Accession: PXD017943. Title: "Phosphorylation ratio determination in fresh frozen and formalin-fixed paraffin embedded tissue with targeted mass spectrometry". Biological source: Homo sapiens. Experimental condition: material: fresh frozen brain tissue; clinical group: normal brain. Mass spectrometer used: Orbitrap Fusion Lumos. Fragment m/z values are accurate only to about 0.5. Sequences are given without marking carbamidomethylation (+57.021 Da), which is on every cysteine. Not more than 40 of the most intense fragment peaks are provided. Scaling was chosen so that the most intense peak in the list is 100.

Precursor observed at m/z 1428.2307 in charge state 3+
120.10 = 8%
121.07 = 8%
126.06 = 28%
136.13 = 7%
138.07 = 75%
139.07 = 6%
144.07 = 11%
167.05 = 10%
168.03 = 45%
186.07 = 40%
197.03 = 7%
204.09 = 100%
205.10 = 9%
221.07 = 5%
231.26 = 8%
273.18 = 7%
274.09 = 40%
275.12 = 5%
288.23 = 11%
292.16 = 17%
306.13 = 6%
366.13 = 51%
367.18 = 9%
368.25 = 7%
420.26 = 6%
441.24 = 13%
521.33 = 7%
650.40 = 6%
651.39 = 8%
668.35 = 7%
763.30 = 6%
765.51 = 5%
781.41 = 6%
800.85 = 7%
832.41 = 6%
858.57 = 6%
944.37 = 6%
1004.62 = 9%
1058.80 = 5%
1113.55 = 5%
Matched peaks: no ion series assigned
First choice: unassigned
Precursor neutral mass: 4281.670 Da